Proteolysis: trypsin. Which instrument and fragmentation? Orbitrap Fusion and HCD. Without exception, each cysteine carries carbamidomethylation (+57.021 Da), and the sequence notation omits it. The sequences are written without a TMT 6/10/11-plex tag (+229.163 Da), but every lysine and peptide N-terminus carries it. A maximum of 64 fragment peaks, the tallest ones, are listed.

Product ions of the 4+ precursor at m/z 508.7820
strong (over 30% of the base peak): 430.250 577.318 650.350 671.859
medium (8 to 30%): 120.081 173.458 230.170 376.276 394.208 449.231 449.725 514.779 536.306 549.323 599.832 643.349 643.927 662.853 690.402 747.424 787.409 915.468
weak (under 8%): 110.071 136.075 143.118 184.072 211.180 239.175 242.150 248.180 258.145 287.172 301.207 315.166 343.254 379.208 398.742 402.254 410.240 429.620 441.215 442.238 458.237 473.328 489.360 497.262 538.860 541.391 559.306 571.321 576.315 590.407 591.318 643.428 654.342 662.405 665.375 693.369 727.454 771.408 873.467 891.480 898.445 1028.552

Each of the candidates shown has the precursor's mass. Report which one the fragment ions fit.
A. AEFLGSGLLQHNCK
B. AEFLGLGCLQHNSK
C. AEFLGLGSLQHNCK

A
The b and y ions that match come to 19 for A, 8 for B and 16 for C.

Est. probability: 99%
Labelled peaks: b3 577.32; b2 430.25; y3 650.35; y10 2+ 671.86; y4 787.41; y6 2+ 514.78; y4 2+ 394.21; a3 549.32; y1 376.28; b4 690.40; y8 2+ 599.83; imm. F 120.08; y10-H2O 2+ 662.85; y5-NH3 2+ 449.73; y2 536.31; b5 747.42; y9 2+ 643.35; cleaved tag 230.17; y5 915.47; imm. H 110.07; y7 2+ 571.32; y5 2+ 458.24; b7 891.48; b1 301.21; y5-NH3 898.45; a2 402.25; a4 662.41; LGSG internal 315.17; b3-H2O 559.31; LGS internal 258.15; LQ internal 242.15; y6 1028.55; LQH internal 379.21; y8-NH3 2+ 591.32; b7-H2O 873.47